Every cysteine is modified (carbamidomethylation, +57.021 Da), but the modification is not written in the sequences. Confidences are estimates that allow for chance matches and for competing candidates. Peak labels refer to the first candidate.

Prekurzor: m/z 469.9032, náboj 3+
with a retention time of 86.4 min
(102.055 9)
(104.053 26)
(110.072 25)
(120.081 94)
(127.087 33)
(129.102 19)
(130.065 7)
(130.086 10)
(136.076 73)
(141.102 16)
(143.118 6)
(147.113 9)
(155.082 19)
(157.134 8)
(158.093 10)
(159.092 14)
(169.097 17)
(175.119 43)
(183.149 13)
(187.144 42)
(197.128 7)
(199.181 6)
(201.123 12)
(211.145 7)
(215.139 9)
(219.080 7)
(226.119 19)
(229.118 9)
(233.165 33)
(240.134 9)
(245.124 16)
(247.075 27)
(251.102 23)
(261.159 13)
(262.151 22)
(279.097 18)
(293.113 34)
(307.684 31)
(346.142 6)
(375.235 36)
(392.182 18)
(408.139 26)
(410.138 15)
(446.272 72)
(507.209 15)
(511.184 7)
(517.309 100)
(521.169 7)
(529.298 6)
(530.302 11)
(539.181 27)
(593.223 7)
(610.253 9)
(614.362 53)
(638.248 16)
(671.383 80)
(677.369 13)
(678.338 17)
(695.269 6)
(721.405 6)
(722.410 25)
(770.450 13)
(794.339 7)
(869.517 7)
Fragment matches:
y1+ +R	175.12
y2+ +S	262.15
y3+ +L	375.24
y4+ +A	446.27
y5+ +A	517.31
y6+ +P	614.36
y6++	307.68
y7+ +G	671.38
y8+ +V	770.45
y9+ +V	869.52
b2+ +MD	247.08
b3+ +Y	410.14
b4+ +E	539.18
b5+ +V	638.25
b7+ +VG	794.34
y1-NH3+	158.09
y2-NH3+	245.12
b4-H2O+	521.17
a2+	219.08
a4+	511.18
a5+	610.25
internal GP-CO	127.09
internal PA-CO	141.10
internal GP	155.08
internal PA	169.10
internal LS	201.12
internal GPA	226.12
internal EV	229.12
internal PAA	240.13
internal DY-CO	251.10
internal DY	279.10
internal YE	293.11
internal YEV	392.18
internal DYE	408.14
internal DYEV	507.21
imm(E)	102.06
imm(M)	104.05
imm(Y)	136.08
Interpretation: MDYEVVGPAALSR
Estimated probability: 0.99
Could also be: none
Modifications: none; Molecular formula: C61H98N16O20S; Theoretical neutral mass: 1406.6864 Da; Mass error: +1.0 ppm; Explained intensity: 70%; Source protein: Hemoglobin, beta embryonic 1.3 (LOC127357134, A0A1L6V015); Location: 19-31; Neutral mass: 1406.688 Da; Order taken from the database: M1-D2

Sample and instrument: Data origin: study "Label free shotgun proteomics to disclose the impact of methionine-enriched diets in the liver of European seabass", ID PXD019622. The material is from Dicentrarchus labrax. The digest was prepared with trypsin. The instrument in this experiment was Q Exactive.